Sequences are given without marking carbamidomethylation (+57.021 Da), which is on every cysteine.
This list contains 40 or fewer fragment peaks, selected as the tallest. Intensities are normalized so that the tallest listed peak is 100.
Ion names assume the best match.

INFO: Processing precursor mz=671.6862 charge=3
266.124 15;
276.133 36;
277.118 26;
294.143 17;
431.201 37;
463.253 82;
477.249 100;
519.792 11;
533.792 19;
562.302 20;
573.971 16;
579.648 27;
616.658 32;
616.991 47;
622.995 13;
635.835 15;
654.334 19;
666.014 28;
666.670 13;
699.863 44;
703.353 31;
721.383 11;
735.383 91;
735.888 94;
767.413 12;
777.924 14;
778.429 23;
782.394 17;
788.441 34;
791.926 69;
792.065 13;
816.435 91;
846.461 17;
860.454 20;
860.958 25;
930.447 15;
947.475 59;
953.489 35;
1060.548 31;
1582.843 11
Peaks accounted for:
- y(2), 294.143
- y(3), 431.201
- y(8), 947.475
- y(9), 1060.548
- b(6), 703.353
- b(7), 816.435
- b(8), 953.489
- b(8)++, 477.249
- b(9)++, 533.792
- b(10)++, 562.302
- b(11)++, 635.835
- b(12)++, 699.863
- b(13)++, 735.383
- b(14), 1582.843
- b(14)++, 791.926
- b(15)++, 860.454
- y(2)-H2O, 276.133
- y(2)-NH3, 277.118
- y(8)-NH3, 930.447
- a(7), 788.441
- precursor-NH3+++, 666.014
- int. HQ, 266.124
- b(13)++ isotope, 735.888
- b(15)++ isotope, 860.958
Top candidate: YSRPAQLHIGFQALHQF 0.99
Molecular formula: C94H137N27O23
Precursor error: -0.6 ppm
Bonds covered: 10 of 16
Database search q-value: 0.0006
From protein: Ubiquitin-like modifier-activating enzyme 1 (Uba1, Q02053)
Protein positions: 323-339
Stretches of unproven order: Y1-Q6, Q16-F17

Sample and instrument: The biological source of the sample is Mus musculus. Conditions of this sample: material: tibialis anterior muscle (pooled); extract: diGly (K-ε-GG) ubiquitin remnant peptide enrichment. Proteolytic enzyme: trypsin. Tandem mass spectra were obtained on Orbitrap Fusion Lumos by means of HCD fragmentation.